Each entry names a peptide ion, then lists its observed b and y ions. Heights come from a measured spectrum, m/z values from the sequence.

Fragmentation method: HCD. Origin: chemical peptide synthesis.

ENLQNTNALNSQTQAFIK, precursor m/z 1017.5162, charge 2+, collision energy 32
1677.8555 | 0.030 y15; 1549.7969 | 0.330 y14; 1435.7540 | 0.290 y13; 1334.7063 | 0.390 y12; 1220.6633 | 0.440 y11;
1149.6262 | 0.640 y10; 1036.5422 | 0.870 y9; 922.4993 | 0.570 y8; 885.4061 | 0.060 b8; 839.4314 | 0.030 y15(2+);
835.4672 | 0.150 y7; 707.4086 | 0.490 y6; 700.3260 | 0.050 b6; 606.3610 | 0.250 y5; 599.2784 | 0.060 b5;
485.2354 | 0.140 b4; 478.3024 | 0.510 y4; 407.2653 | 0.480 y3; 357.1768 | 0.390 b3; 260.1969 | 0.310 y2;
244.0928 | 1.000 b2; 147.1128 | 0.310 y1

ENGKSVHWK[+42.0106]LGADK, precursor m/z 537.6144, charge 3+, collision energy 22
859.4672 | 0.340 y7; 752.3686 | 0.270 b7; 741.3966 | 0.060 y13(2+); 732.8651 | 0.740 b13(2+); 684.3751 | 1.000 y12(2+);
675.3517 | 0.080 b12(2+); 673.3879 | 0.230 y6; 611.3224 | 0.060 b10(2+); 591.8170 | 0.480 y10(2+); 503.2824 | 0.220 y5;
498.7667 | 0.160 y8(2+); 469.7276 | 0.140 b8(2+); 430.2372 | 0.590 y7(2+); 390.1983 | 0.070 y4; 376.6879 | 0.240 b7(2+);
262.1397 | 0.040 y2; 244.0928 | 0.120 b2; 147.1128 | 0.270 y1

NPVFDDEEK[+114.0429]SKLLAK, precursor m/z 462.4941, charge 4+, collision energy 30
818.4330 | 0.130 y13(2+); 817.3363 | 0.100 b7; 768.8989 | 0.480 y12(2+); 695.3646 | 0.520 y11(2+); 688.2937 | 0.390 b6;
659.4450 | 0.380 y6; 637.8512 | 0.540 y10(2+); 580.3377 | 0.520 y9(2+); 578.3087 | 0.170 y14(3+); 573.2667 | 0.220 b5;
543.9421 | 0.140 b13(3+); 515.8164 | 1.000 y8(2+); 512.9350 | 0.080 y12(3+); 463.9122 | 0.270 y11(3+); 458.2398 | 0.460 b4;
451.2951 | 0.970 y7(2+); 444.3181 | 0.250 y4; 425.5699 | 0.130 y10(3+); 331.2340 | 0.510 y3; 330.2262 | 0.300 y6(2+);
311.1714 | 0.640 b3; 218.1499 | 0.710 y2; 212.1030 | 0.330 b2; 147.1128 | 0.810 y1

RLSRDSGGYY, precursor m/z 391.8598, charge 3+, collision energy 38
829.4275 | 0.140 b8; 772.4060 | 0.030 b7; 628.3525 | 0.020 b5; 513.3256 | 0.020 b4; 496.7491 | 0.020 b9(2+);
415.2174 | 0.620 b8(2+); 386.7067 | 0.430 b7(2+); 358.1959 | 0.130 b6(2+); 345.1445 | 0.020 y2; 314.6799 | 1.000 b5(2+);
257.1664 | 0.050 b4(2+); 182.0812 | 0.780 y1

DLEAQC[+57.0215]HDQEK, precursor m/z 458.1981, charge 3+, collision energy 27
944.3890 | 0.030 y7; 816.3305 | 0.130 y6; 656.2998 | 0.080 y5; 629.2800 | 0.030 y10(2+); 572.7380 | 1.000 y9(2+);
519.2409 | 0.070 y4; 508.2167 | 0.550 y8(2+); 472.6982 | 0.080 y7(2+); 408.6689 | 0.060 y6(2+); 404.2140 | 0.050 y3;
358.1609 | 0.020 b3; 276.1554 | 0.020 y2; 229.1183 | 0.190 b2; 147.1128 | 0.050 y1

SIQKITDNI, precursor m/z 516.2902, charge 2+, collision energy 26
900.4785 | 0.440 b8; 831.4570 | 1.000 y7; 786.4356 | 0.290 b7; 703.3985 | 0.300 y6; 671.4086 | 0.110 b6;
575.3035 | 0.050 y5; 570.3610 | 0.190 b5; 472.7742 | 0.030 y8(2+); 462.2195 | 0.070 y4; 457.2769 | 0.040 b4;
450.7429 | 0.140 b8(2+); 416.2322 | 0.110 y7(2+); 393.7214 | 0.040 b7(2+); 361.1718 | 0.050 y3; 329.1819 | 0.140 b3;
246.1448 | 0.120 y2; 201.1234 | 0.620 b2; 132.1019 | 0.410 y1

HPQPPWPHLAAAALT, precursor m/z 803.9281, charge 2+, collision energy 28
1469.7899 | 0.020 y14; 1374.7065 | 0.020 b13; 1372.7372 | 0.010 y13; 1244.6786 | 0.190 y12; 1161.5952 | 0.020 b10;
1147.6259 | 0.010 y11; 1090.5581 | 0.030 b9; 977.4741 | 0.030 b8; 864.4938 | 0.050 y9; 840.4152 | 0.020 b7;
767.4410 | 0.010 y8; 744.3989 | 0.300 b14(2+); 743.3624 | 0.080 b6; 735.3986 | 0.160 y14(2+); 687.8569 | 1.000 b13(2+);
652.3384 | 0.750 b12(2+); 622.8430 | 0.030 y12(2+); 616.8198 | 0.520 b11(2+); 581.3013 | 0.320 b10(2+); 545.7827 | 0.230 b9(2+);
489.2407 | 0.210 b8(2+); 446.2609 | 0.010 y5; 420.7112 | 0.020 b7(2+); 363.1775 | 0.110 b3; 235.1190 | 0.360 b2;
233.1496 | 0.050 y2

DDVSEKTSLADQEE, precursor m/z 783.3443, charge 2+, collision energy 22
1418.6282 | 0.050 b13; 1335.6274 | 0.010 y12; 1289.5856 | 0.390 b12; 1236.5590 | 0.380 y11; 1161.5270 | 0.430 b11;
1149.5270 | 0.140 y10; 1046.5000 | 0.690 b10; 1020.4844 | 0.180 y9; 975.4630 | 0.550 b9; 892.3894 | 0.130 y8;
862.3788 | 0.220 b8; 791.3417 | 0.110 y7; 775.3469 | 0.260 b7; 709.8177 | 1.000 b13(2+); 704.3098 | 0.190 y6;
674.2991 | 0.120 b6; 668.3174 | 0.140 y12(2+); 645.2964 | 0.380 b12(2+); 618.7831 | 0.080 y11(2+); 591.2256 | 0.510 y5;
581.2672 | 0.190 b11(2+); 546.2042 | 0.160 b5; 523.7537 | 0.040 b10(2+); 520.1885 | 0.580 y4; 488.2351 | 0.020 b9(2+);
417.1616 | 0.220 b4; 405.1616 | 0.350 y3; 330.1296 | 0.560 b3; 277.1030 | 0.660 y2; 231.0612 | 0.260 b2;
148.0604 | 0.220 y1

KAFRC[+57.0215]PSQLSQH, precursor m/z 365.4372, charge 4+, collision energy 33
663.3395 | 0.020 b5; 503.3089 | 0.010 b4; 488.2451 | 0.040 b8(2+); 484.2514 | 0.080 y4; 424.2158 | 0.170 b7(2+);
380.6998 | 0.050 b6(2+); 371.1674 | 0.330 y3; 332.1734 | 0.180 b5(2+); 284.1353 | 0.030 y2; 252.1581 | 0.040 b4(2+);
242.6293 | 0.010 y4(2+); 200.1394 | 0.020 b2; 186.0873 | 0.010 y3(2+); 156.0768 | 1.000 y1

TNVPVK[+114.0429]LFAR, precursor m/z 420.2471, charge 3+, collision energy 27
944.5676 | 0.100 y7; 847.5148 | 0.110 y6; 748.4464 | 0.270 y5; 522.3217 | 0.170 y8(2+); 511.2875 | 0.030 b5;
506.3085 | 0.620 y4; 472.7874 | 1.000 y7(2+); 424.2610 | 0.070 y6(2+); 412.2191 | 0.050 b4; 393.2245 | 0.560 y3;
374.7269 | 0.150 y5(2+); 315.1663 | 0.200 b3; 246.1561 | 0.180 y2; 216.0979 | 0.920 b2; 175.1190 | 0.130 y1

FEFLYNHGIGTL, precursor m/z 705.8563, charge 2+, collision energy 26
1279.6106 | 0.040 b11; 1263.6368 | 0.060 y11; 1178.5629 | 0.120 b10; 1134.5942 | 0.780 y10; 1121.5415 | 0.310 b9;
1008.4574 | 0.090 b8; 987.5258 | 0.410 y9; 951.4359 | 0.030 b7; 874.4418 | 0.610 y8; 814.3770 | 0.020 b6;
711.3784 | 0.200 y7; 640.3090 | 0.070 b11(2+); 597.3355 | 0.110 y6; 589.7851 | 0.030 b10(2+); 567.8007 | 0.110 y10(2+);
561.2744 | 0.020 b9(2+); 537.2708 | 0.090 b4; 504.7323 | 0.030 b8(2+); 494.2665 | 0.010 y9(2+); 460.2766 | 0.030 y5;
424.1867 | 0.480 b3; 290.1711 | 0.110 y3; 277.1183 | 1.000 b2; 233.1496 | 0.080 y2; 132.1019 | 0.100 y1

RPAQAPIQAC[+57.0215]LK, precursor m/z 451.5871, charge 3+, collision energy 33
900.4971 | 0.020 y8; 829.4600 | 0.200 y7; 734.4308 | 0.090 b7; 732.4073 | 0.180 y6; 619.3232 | 0.400 y5;
550.3000 | 0.020 y10(2+); 524.2939 | 1.000 b5; 491.2646 | 0.240 y4; 453.2568 | 0.470 b4; 420.2275 | 0.140 y3;
415.2336 | 0.100 y7(2+); 325.1983 | 0.120 b3; 311.1770 | 0.110 b6(2+); 262.6506 | 0.140 b5(2+); 260.1969 | 0.080 y2;
254.1611 | 0.090 b2; 227.1321 | 0.110 b4(2+); 147.1128 | 0.110 y1

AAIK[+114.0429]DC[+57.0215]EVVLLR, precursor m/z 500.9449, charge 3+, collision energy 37
1003.5241 | 0.250 y8; 902.4036 | 0.070 b7; 888.4971 | 0.120 y7; 728.4665 | 0.110 y6; 613.3304 | 0.050 b5;
599.4239 | 0.350 y5; 500.3555 | 1.000 y4; 401.2871 | 0.510 y3; 288.2030 | 0.250 y2; 256.1656 | 0.040 b3;
175.1190 | 0.380 y1; 143.0815 | 0.290 b2